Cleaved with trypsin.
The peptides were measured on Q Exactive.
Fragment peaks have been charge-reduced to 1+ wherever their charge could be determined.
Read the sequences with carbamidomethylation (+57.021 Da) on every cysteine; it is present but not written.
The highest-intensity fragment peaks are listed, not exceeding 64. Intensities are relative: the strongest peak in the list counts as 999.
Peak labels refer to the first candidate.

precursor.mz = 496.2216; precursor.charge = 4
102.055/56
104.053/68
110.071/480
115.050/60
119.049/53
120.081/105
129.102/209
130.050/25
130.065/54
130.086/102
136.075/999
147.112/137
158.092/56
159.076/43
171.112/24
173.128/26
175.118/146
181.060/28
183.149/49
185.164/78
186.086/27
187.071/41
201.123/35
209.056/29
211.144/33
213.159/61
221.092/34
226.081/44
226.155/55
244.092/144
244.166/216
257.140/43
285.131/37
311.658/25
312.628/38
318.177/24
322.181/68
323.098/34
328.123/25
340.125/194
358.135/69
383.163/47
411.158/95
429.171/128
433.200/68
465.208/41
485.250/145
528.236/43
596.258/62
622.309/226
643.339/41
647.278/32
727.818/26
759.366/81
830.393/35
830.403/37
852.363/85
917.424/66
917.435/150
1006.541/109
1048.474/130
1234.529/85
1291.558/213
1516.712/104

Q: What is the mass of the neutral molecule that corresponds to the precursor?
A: Take the m/z, subtract 1.00728, multiply what remains by 4, and you get 1980.857 Da.

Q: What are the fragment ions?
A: y1 +R = 175.118, y3 +YF = 485.250, y4 +H = 622.309, y4²⁺ = 311.658, y5 +H = 759.366, y6 +A = 830.403, y7 +S = 917.435, y8 +M = 1048.474, y10 +GE = 1234.529, y11 +G = 1291.558, y12²⁺ +Y = 727.818, b2 +EN = 244.092, b3 +N = 358.135, b4 +A = 429.171, b5 +V = 528.236, y1-NH3 = 158.092, b2-H2O = 226.081, b3-H2O = 340.125, b4-H2O = 411.158, a1 = 102.055, internal GG = 115.050, internal SA = 159.076, internal AV = 171.112, internal NA = 186.086, internal GE = 187.071, internal YG = 221.092, immonium M = 104.053, immonium H = 110.071, immonium F = 120.081, immonium Y = 136.075

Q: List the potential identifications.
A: ENNAVYGGEMSAHHYFR
Conf.: 99%